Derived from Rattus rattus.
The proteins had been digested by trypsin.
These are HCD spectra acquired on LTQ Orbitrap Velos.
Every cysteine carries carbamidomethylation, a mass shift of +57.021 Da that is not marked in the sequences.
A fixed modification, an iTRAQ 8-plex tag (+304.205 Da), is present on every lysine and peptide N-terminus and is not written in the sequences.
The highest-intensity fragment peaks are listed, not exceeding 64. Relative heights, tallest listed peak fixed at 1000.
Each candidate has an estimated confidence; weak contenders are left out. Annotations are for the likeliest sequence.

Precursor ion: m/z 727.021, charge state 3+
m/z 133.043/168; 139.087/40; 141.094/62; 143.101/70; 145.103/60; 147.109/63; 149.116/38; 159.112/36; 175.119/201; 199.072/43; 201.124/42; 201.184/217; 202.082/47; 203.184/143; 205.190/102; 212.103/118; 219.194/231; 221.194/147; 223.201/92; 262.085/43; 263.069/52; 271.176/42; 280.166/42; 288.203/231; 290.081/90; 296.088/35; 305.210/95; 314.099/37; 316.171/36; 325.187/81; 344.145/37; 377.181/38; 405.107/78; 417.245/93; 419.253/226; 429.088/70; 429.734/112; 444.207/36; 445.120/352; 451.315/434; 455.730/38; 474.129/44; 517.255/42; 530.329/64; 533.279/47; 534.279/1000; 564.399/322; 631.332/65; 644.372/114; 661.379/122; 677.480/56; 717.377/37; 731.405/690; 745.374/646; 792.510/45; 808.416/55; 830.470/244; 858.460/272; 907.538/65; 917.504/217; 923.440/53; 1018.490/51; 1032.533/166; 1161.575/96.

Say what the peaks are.
534.279 (b2), 731.405 (y6), 745.374 (b4), 858.460 (b5), 830.470 (y7), 288.203 (y2), 419.253 (b1), 917.504 (y8), 175.119 (y1), 133.043 (immonium C(cam)), 1032.533 (y9), 212.103 (internal PN), 644.372 (y5), 1161.575 (y10), 305.210 (cleaved tag), 417.245 (y3), 290.081 (internal CE), 325.187 (internal PNL), 405.107 (internal CED), 631.332 (b3), 530.329 (y4), 1018.490 (b6), 202.082 (internal SN), 262.085 (internal CE-28), 271.176 (y2-17), 517.255 (b2-17), 717.377 (a4), 444.207 (internal SNLE)

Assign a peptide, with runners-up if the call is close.
NDPNLCEDSVSNLELR 99%

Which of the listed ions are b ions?
b1, b2, b3, b4, b5 and b6.

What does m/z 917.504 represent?
m/z 917.504, ion y8, the last 8 residues (SVSNLELR), charge 1+.

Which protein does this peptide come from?
Kinetochore associated 1 (Kntc1, A0A8I6G9X6, Rattus norvegicus), residues 375 to 390.

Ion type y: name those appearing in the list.
y1, y2, y3, y4, y5, y6, y7, y8, y9 and y10.